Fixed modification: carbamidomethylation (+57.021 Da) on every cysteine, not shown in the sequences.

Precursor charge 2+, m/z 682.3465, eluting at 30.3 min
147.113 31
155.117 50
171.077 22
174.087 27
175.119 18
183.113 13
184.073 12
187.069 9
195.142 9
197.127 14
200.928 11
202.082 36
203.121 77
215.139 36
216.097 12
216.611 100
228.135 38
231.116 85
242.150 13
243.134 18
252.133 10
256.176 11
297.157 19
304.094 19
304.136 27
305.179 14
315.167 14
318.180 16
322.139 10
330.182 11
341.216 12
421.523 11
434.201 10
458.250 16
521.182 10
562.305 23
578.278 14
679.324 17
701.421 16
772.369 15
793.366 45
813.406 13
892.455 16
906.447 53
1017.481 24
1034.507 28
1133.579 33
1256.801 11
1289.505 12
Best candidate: VMVQINTSGEASK (near certain, 99%)
Modifications: none; Chemical formula: C56H98N16O21S; Monoisotopic mass: 1362.6813 Da; Error: -2.1 ppm; Share of listed intensity explained: 38%; Backbone bonds with an ion: 8 of 12; Protein's organism: Bos taurus; Order taken from the database: V1-M2, S8-E10, A11-S12
What each peak is:
147.113 31 y1
155.117 50 ?
171.077 22 ?
174.087 27 ?
175.119 18 ?
183.113 13 ?
184.073 12 ?
187.069 9 ?
195.142 9 ?
197.127 14 ?
200.928 11 ?
202.082 36 ?
203.121 77 a2
215.139 36 ?
216.097 12 ?
216.611 100 ?
228.135 38 ?
231.116 85 b2
242.150 13 ?
243.134 18 ?
252.133 10 ?
256.176 11 ?
297.157 19 ?
304.094 19 ?
304.136 27 ?
305.179 14 y3
315.167 14 ?
318.180 16 ?
322.139 10 ?
330.182 11 b3
341.216 12 VQI internal
421.523 11 ?
434.201 10 ?
458.250 16 ?
521.182 10 ?
562.305 23 ?
578.278 14 y6
679.324 17 y7
701.421 16 ?
772.369 15 ?
793.366 45 y8
813.406 13 ?
892.455 16 ?
906.447 53 y9
1017.481 24 y10-NH3
1034.507 28 y10
1133.579 33 y11
1256.801 11 ?
1289.505 12 ?

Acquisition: Taxon: Bos taurus. Sample conditions: material: anterior pituitary; time: 21 weeks of age. The protease used was trypsin. The instrument in this experiment was Q Exactive HF; ions were fragmented by HCD.